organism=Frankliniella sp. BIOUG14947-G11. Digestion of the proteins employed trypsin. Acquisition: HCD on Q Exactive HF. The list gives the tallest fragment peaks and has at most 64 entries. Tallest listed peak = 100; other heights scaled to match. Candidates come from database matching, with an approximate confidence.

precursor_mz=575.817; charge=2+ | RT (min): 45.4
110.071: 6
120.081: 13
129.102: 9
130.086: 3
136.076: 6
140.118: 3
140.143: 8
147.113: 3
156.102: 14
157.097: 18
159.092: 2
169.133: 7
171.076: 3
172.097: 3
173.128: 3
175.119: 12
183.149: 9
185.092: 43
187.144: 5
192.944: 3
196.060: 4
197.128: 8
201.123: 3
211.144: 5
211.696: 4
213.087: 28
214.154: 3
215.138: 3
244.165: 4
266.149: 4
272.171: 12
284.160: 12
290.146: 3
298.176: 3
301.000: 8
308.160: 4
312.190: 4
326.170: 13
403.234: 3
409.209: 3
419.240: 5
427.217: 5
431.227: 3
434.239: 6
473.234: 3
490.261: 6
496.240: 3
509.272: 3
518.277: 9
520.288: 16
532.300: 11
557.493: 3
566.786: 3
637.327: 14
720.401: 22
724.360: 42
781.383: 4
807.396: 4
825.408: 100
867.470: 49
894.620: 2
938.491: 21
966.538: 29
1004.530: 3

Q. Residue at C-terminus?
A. R (arginine).

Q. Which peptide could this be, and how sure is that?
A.
  SPVFK(+72.02)TFPR | 0.90

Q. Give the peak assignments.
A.
mz,ion
175.119,y1 +R
272.171,y2 +P
419.240,y3 +F
520.288,y4 +T
720.401,y5 +K(+72.02)
867.470,y6 +F
434.239,y6++
966.538,y7 +V
532.300,y8++ +P
185.092,b2 +SP
284.160,b3 +V
431.227,b4 +F
266.149,b3-H2O
157.097,a2
403.234,a4
120.081,immonium F

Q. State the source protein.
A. Twitchin-like (LOC127750589, A0A9C6X3T6, Frankliniella occidentalis), residues 1857 to 1865 (not unique: other genes encoding it, 1).

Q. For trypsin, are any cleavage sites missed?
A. None.

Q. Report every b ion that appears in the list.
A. b2, b3 and b4.

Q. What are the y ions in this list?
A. y1, y2, y3, y4, y5, y6, y7 and y8.